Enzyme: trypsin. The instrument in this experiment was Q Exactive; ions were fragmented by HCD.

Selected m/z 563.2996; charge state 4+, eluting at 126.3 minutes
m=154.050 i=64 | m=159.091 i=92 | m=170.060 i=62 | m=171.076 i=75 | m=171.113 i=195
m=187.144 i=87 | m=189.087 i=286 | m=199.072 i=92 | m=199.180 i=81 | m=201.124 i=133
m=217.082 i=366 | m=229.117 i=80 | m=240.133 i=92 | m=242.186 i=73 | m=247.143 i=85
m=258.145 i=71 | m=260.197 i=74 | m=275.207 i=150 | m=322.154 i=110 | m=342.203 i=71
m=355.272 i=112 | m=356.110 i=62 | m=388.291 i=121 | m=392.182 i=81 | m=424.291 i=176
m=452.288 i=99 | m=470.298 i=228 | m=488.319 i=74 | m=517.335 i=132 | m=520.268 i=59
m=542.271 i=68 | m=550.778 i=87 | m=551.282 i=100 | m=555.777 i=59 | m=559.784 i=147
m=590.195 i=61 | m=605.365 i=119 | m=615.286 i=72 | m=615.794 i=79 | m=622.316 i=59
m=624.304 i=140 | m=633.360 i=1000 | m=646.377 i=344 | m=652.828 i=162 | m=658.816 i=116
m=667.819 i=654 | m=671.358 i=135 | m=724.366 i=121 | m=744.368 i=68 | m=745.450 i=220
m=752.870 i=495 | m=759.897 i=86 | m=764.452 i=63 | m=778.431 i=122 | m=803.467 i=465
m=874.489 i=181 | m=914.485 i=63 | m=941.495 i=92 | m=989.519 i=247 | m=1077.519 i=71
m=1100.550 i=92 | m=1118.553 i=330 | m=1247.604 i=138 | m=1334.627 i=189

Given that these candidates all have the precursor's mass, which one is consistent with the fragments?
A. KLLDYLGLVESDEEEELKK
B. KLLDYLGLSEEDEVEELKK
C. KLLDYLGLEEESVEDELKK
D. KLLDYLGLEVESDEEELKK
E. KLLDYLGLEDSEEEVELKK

B, namely KLLDYLGLSEEDEVEELKK. b and y ions matched in the spectrum: 13 for A, 20 for B, 12 for C, 13 for D and 14 for E.

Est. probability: 99%
Marked peaks:
171.11	internal LG
189.09	internal SE-CO
199.07	internal SE-H2O
201.12	internal LS
217.08	internal SE
229.12	internal LD
240.13	internal GLS-H2O
242.19	b2
258.15	internal GLS
275.21	y2
342.20	internal LLD
355.27	b3
388.29	y3
392.18	internal LDY
452.29	b4-H2O
470.30	b4
517.34	y4
550.78	y9-H2O^2+
551.28	y9-H2O^2+ M+1
559.78	y9^2+
605.37	a5
615.79	y10-NH3^2+
624.30	y10^2+
633.36	b5
646.38	y5
658.82	y11-H2O^2+
667.82	y11^2+
724.37	y12^2+
744.37	b13-H2O^2+
745.45	y6
752.87	y13^2+
803.47	b7
874.49	y7
989.52	y8
1100.55	y9-H2O
1118.55	y9
1247.60	y10
1334.63	y11